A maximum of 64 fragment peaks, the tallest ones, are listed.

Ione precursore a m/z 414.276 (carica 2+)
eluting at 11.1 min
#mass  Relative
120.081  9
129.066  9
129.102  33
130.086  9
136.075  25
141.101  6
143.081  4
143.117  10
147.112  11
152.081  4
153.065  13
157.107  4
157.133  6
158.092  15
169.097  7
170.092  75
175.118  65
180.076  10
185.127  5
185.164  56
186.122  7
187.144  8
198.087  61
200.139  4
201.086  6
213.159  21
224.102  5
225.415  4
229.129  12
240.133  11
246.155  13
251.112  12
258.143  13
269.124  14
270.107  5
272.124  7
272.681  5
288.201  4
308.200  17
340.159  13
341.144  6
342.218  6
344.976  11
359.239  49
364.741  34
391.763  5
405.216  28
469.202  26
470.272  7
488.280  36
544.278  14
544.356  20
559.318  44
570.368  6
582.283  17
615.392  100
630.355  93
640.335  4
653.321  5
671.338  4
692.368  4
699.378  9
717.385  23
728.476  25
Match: VLAK[Carbamidomethyl]ALR
How sure: 0.90
Chemical formula: C37H70N12O9
Matched intensity: 35%
Backbone bonds with an ion: 6 of 6
Protein: Ribulose bisphosphate carboxylase large chain (rbcL, O03042)
Residues: 313-319
Precursor neutral mass: 826.537 Da
Interpreted peaks: y1 (175.118), y2 (288.201), y3 (359.239), y4 (544.356), y4++ (272.681), y5 (615.392), y5++ (308.200), y6 (728.476), y6++ (364.741), b2 (213.159), y1-H2O (157.107), y1-NH3 (158.092), a2 (185.164)

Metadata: Sample species: Arabidopsis thaliana. Recorded for this sample: material: anthers; time: flower stage 12-15; extract: immunoprecipitate. Proteolytic enzyme: trypsin. The fragmentation method was HCD, and the measurements were made on LTQ.